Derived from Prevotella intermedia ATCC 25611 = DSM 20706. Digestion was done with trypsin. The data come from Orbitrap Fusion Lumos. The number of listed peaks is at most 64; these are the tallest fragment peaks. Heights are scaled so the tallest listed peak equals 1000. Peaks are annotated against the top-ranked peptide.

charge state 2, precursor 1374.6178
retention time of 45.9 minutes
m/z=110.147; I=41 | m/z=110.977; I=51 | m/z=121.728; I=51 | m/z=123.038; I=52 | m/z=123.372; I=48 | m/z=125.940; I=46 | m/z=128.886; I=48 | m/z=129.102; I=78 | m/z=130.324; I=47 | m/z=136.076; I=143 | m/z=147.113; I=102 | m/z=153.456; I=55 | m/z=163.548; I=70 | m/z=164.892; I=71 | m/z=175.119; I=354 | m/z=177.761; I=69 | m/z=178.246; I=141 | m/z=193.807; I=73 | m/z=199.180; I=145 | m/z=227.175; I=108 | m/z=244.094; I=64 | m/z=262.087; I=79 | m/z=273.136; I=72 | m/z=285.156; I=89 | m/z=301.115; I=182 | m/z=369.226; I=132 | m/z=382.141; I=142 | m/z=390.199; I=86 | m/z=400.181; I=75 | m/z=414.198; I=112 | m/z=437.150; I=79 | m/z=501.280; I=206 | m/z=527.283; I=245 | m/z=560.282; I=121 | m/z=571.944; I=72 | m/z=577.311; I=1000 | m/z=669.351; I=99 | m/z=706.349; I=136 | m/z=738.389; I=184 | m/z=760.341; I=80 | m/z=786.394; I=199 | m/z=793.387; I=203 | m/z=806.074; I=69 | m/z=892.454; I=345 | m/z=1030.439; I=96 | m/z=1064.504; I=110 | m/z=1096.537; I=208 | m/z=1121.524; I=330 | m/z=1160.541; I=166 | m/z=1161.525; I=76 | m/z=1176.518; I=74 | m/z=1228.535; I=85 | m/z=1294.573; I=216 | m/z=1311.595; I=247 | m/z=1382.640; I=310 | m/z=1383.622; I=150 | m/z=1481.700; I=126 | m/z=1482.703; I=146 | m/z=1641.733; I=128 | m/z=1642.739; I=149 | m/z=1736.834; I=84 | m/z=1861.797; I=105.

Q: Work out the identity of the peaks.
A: 175.119 is y1+ +R; 577.311 is y5+; 706.349 is y6+ +E; 793.387 is y7+ +S; 892.454 is y8+ +V; 1064.504 is y10+ +GD; 1121.524 is y11+ +G; 1311.595 is y12+ +W[Trp->Kynurenin]; 1382.640 is y13+ +A; 1481.700 is y14+ +V; 1641.733 is y15+ +C[Carbamidomethyl]; 1861.797 is y17+ +GY; 227.175 is b2+ +II; 527.283 is b5+ +DNA; 560.282 is y5-NH3+; 1294.573 is y12-NH3+; 199.180 is a2+; 262.087 is int(M[Oxidation]N); 285.156 is int(NAV); 301.115 is int(DNA); 400.181 is int(DNAV); 414.198 is int(IDNA); 136.076 is Y immonium; 1482.703 is y14+ iso1; 1642.739 is y15+ iso1

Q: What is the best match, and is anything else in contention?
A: {"IIDNAVM[Oxidation]NGYC[Carbamidomethyl]VAW[Trp->Kynurenin]GGDVSEPGFTR": 0.90}

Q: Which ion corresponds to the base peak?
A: That's y5+ at m/z 577.311, in other words the last 5 residues (PGFTR), charge 1+.

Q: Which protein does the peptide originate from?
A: Aminopeptidase (CTM62_00280, A0A2D3L420), residues 248 to 272 (other genes whose proteins hold it: 5).